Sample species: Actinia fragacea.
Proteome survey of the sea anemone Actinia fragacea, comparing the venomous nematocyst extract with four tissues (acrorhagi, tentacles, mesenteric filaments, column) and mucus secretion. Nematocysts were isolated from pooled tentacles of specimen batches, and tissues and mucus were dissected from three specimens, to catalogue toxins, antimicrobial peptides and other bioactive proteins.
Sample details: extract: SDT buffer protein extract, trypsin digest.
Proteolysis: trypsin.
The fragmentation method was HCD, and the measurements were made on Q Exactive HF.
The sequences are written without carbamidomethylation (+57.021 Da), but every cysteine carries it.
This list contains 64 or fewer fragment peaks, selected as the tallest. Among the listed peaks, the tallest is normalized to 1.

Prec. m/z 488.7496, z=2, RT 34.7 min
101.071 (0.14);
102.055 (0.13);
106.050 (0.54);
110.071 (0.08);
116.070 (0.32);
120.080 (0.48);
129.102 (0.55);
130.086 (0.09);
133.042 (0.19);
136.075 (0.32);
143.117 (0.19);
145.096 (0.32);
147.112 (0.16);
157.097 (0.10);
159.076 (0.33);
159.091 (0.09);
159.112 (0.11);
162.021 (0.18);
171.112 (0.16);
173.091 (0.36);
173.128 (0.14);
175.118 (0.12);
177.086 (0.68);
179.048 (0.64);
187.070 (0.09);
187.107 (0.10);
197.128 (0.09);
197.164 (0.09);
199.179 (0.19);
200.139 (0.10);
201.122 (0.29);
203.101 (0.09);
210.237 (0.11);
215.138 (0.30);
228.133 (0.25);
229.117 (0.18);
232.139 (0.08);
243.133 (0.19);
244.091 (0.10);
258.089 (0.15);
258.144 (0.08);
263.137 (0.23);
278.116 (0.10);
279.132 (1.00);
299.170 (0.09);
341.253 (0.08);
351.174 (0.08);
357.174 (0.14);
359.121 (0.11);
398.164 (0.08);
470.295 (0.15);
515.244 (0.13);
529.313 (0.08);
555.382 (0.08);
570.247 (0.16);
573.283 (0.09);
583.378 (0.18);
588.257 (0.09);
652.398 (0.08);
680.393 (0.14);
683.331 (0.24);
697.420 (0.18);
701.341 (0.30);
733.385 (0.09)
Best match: TAITDAAGVAS - 99%
Calculated monoisotopic mass: 975.4873 Da
Precursor error: -2.7 ppm
Matched intensity: 26%
Bonds covered: 5 of 10
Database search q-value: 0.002
From protein: 60 kDa heat shock protein, mitochondrial-like (LOC116296731, A0A6P8HZE9)
Position in protein: 536-546
Stretches of unproven order: T1-A2, I3-A6, A7-G8
Peak annotations: 106.050 y1, 145.096 a2, 159.076 y2-H2O, 173.091 b2, 177.086 y2, 228.133 int. AGV, 258.144 y3-H2O, 299.170 int. AAGV, 573.283 b6, 683.331 b8-H2O, 701.341 b8